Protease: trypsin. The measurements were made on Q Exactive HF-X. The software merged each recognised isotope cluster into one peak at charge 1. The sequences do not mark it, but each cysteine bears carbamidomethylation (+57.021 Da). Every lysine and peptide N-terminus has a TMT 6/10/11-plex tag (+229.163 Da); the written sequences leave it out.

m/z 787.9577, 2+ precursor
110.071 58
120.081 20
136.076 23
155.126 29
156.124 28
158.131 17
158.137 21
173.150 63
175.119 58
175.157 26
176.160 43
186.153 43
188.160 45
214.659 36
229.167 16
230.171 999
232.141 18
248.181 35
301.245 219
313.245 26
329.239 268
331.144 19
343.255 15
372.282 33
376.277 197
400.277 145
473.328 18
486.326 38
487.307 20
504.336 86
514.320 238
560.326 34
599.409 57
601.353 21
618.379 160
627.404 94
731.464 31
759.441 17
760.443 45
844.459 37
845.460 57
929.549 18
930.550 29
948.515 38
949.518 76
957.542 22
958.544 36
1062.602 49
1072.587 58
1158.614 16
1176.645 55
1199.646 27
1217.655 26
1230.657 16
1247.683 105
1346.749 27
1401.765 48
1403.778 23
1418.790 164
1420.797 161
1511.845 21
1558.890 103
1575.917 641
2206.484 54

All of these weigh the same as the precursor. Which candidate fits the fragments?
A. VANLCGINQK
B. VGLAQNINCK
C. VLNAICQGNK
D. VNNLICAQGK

A, peptide VANLCGINQK.

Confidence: 99%
Peaks accounted for:
230.17  whole tag
301.25  a1
329.24  b1
331.14  int. LCG
372.28  a2
376.28  y1
400.28  b2
486.33  a3
487.31  y2-NH3
504.34  y2
514.32  b3
599.41  a4
601.35  y3-NH3
618.38  y3
627.40  b4
731.46  y4
844.46  b6
929.55  a7
948.52  y6
957.54  b7
1158.61  y8-NH3
1199.65  b9